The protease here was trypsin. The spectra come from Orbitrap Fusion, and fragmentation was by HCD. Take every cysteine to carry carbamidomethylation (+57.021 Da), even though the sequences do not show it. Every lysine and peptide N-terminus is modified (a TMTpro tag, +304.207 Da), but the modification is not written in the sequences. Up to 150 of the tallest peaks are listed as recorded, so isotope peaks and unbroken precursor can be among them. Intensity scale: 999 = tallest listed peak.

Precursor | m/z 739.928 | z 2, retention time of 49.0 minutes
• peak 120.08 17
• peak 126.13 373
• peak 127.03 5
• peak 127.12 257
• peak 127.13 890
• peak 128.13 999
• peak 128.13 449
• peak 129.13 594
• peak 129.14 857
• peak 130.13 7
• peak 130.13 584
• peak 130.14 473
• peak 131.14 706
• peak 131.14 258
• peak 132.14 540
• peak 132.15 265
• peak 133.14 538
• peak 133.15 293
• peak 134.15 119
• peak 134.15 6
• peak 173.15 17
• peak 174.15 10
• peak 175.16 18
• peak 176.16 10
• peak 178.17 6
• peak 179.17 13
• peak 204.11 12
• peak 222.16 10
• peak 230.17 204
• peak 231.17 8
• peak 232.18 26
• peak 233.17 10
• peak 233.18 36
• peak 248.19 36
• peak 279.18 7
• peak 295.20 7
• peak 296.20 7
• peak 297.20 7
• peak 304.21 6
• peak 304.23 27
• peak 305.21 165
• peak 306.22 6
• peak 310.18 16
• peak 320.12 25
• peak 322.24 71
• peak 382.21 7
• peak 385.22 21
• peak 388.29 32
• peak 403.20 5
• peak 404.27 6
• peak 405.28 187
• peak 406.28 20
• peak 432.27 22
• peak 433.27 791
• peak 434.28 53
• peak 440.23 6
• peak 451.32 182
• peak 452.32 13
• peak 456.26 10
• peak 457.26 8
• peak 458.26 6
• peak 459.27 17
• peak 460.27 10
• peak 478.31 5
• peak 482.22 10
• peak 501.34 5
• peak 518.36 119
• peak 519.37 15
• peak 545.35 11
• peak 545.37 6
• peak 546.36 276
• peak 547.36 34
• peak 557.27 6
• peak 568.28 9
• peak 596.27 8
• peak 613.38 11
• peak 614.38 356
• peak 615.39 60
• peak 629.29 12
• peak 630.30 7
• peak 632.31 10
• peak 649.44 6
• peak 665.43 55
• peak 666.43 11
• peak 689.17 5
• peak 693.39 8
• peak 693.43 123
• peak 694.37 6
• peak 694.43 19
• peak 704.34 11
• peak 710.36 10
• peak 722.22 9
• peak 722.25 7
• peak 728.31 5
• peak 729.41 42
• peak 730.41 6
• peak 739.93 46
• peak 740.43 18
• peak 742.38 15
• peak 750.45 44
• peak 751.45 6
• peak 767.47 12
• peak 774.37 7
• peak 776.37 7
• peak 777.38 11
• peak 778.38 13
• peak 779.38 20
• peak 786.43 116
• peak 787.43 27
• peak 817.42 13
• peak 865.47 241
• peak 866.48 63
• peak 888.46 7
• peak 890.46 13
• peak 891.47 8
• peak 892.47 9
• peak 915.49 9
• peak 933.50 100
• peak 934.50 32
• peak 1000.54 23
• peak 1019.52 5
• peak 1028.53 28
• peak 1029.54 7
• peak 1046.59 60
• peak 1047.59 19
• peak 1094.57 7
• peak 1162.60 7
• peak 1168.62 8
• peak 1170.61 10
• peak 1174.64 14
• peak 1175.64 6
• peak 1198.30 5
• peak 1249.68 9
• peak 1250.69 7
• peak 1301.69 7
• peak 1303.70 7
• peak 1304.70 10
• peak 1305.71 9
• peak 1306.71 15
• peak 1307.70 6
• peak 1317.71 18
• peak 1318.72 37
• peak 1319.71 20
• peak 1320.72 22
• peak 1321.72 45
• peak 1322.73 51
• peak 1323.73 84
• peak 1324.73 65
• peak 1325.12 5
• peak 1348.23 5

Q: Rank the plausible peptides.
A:
1. QIFGDYK (99%)

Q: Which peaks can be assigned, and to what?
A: reporter (128.13); reporter (127.13); reporter (129.14); b1 (433.27); reporter (131.14); reporter (129.13); reporter (130.13); reporter (132.14); reporter (133.14); reporter (130.14); reporter (128.13); reporter (126.13); y2 (614.38); reporter (133.15); b2 (546.36); reporter (132.15); reporter (131.14); reporter (127.12); b5 (865.47); a1 (405.28); y1 (451.32); intact tag (305.21); b3 (693.43); a2 (518.36); reporter (134.15); y4 (786.43); y5 (933.50); b5 13C (866.48); y6 (1046.59); y2 13C (615.39); a3 (665.43); b1 13C (434.28); p^2 (739.93); b4 (750.45); y3 (729.41); b2 13C (547.36); y5 13C (934.50); b6 (1028.53); y4 13C (787.43); FGD internal (320.12); a6 (1000.54); a1 13C (406.28); y6 13C (1047.59); b3 13C (694.43); p^2 13C (740.43); imm. F (120.08); a2 13C (519.37); y1 13C (452.32); a3 13C (666.43); y5-H2O (915.49); reporter (130.13); b6 13C (1029.54); y3 13C (730.41); reporter (134.15); intact tag 13C (306.22); b4 13C (751.45)

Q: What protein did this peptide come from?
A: Myelin proteolipid protein (Plp1, P60203), residues 99 to 105; number of other genes with the same peptide: 3.

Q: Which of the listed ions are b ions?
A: b1, b2, b3, b4, b5 and b6.

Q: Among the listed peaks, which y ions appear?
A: y1, y2, y3, y4, y5 and y6.

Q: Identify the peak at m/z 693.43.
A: m/z 693.43: b3, the first 3 residues (QIF), charge 1+.